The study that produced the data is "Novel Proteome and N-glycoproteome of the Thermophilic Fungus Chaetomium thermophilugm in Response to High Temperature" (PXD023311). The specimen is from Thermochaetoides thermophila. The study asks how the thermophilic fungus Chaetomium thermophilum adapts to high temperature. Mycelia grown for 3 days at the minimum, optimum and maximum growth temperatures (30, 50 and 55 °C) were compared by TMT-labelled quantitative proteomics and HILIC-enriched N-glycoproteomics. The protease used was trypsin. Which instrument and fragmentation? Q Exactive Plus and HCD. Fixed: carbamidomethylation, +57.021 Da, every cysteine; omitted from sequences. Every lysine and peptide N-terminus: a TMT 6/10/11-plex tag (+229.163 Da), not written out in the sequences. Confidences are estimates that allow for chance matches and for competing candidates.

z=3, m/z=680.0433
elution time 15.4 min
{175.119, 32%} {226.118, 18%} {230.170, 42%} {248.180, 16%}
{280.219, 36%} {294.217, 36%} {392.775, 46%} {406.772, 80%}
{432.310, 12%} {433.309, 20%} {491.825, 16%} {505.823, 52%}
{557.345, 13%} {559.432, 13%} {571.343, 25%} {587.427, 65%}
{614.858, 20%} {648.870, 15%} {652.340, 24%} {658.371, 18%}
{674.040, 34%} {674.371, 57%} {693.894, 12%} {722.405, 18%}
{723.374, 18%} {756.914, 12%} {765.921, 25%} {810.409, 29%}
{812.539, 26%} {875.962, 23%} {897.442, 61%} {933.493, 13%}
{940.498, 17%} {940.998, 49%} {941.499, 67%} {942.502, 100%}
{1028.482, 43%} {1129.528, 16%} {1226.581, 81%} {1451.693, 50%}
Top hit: KPQPTMSSAGSYGLR
Probability correct: 99%
Modified residues: only the fixed ones | Cleavages seen: 12 of 14 | Taxon: Chaetomium thermophilum | Observed mass: 2037.108 Da
Explained peaks:
y12	1226.58
b3++	406.77
b1	587.43
y9	897.44
precursor-NH3+++	674.37
b5++	505.82
y14	1451.69
y10	1028.48
tag ion	230.17
b1++	294.22
precursor-H2O+++	674.04
y1	175.12
y8	810.41
b3	812.54
b6++	571.34
b11++	765.92
y6	652.34
b13++	875.96
b7++	614.86
y7	723.37
b10++	722.41
b8++	658.37
internal PQ	226.12
y11	1129.53
a1	559.43
b9++	693.89
b11-H2O++	756.91